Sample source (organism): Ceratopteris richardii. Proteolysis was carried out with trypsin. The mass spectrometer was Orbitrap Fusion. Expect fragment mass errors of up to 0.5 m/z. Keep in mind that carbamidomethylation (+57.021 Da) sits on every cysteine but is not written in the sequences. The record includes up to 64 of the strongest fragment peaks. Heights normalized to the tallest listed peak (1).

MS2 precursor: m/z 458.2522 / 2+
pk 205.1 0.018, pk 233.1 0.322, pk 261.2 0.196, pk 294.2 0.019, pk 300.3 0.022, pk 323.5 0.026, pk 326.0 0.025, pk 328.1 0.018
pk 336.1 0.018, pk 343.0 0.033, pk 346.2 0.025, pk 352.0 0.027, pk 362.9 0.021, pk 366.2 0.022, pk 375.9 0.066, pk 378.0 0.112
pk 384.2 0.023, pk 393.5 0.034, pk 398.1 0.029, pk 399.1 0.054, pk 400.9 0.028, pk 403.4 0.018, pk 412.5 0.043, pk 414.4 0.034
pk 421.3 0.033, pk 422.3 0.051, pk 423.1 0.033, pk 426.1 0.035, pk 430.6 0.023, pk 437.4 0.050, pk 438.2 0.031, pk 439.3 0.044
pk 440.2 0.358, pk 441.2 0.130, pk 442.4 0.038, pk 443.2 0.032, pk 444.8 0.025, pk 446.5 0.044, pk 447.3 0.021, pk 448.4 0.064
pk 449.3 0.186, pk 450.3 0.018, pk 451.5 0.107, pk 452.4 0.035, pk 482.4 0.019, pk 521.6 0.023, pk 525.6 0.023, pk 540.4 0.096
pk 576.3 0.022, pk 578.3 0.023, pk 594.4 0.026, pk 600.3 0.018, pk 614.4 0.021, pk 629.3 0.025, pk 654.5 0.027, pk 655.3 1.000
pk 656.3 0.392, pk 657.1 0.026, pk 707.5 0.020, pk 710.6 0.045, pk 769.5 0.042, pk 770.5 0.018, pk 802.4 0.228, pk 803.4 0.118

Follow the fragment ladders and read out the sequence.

Taking the precursor at m/z 458.2522 with its charge of 2+, we get a neutral mass of 914.490 Da.

The y ions, taken from the C-terminus, build up from water plus a proton (19.018):
y2 294.2: +275.2 = a gap, perhaps C(+57.02) + D, or F + K/Q, or K/Q + M(+15.99)
y4 540.4: +246.2 = a gap, perhaps D + M, or F + V, or M(+15.99) + V
y5 655.3: +114.9 = D
y6 802.4: +147.1 = F
Whole peptide (MH+) minus the last y ion: 113.1 = L/I

Reading from the N-terminal end, the b series starts at a proton (1.007):
b2 261.2: +260.2 = a gap, perhaps E + M, or F + L/I, or L/I + M(+15.99), or P + Y
b? 769.5: +508.3 = a gap, not read here
Subtract the last b ion from the whole peptide (MH+, less water): 128.0 = K/Q

Between the cleavages of b 769.5 and y 294.2, by the precursor mass: 147.2 = F

What the steps support is LFD<246.2>F(K/Q); they leave the rest open. Read L as L or I.

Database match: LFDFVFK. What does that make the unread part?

246.2 = FV (calculated 246.137)
Calculated mass 914.490 Da; observed 914.490 Da.

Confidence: 0.98
What each peak is:
mz,ion
294.2,y2+
540.4,y4+
655.3,y5+
802.4,y6+
261.2,b2+
769.5,b6+
233.1,a2+
594.4,a5+
449.3,precursor-H2O++
656.3,y5+ isotope
770.5,b6+ isotope
803.4,y6+ isotope